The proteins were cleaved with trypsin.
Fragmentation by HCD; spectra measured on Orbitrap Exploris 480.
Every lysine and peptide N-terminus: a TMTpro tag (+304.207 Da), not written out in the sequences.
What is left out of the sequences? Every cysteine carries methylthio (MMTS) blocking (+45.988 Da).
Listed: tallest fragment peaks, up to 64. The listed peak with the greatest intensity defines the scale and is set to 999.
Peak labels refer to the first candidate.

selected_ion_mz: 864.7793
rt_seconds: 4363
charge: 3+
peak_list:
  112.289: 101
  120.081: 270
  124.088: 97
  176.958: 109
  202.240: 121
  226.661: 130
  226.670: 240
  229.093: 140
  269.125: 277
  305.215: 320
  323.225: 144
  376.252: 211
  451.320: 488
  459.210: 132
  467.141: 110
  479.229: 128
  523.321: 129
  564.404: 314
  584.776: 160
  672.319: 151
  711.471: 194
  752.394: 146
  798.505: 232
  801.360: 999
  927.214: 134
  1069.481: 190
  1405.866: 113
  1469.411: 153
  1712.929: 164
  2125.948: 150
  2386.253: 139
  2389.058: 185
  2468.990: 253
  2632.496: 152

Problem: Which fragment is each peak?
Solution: 451.320 y1 +K; 564.404 y2 +I; 711.471 y3 +F; 798.505 y4 +S; 376.252 b1 +A; 523.321 b2 +F; 672.319 b3 +C; 801.360 b4 +E; 1069.481 b7 +PGN; 229.093 internal NN; 269.125 internal PGN; 120.081 immonium F; 305.215 tag ion

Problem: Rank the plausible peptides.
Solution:
1. AFCEPGNVENNGVLSFIK (high)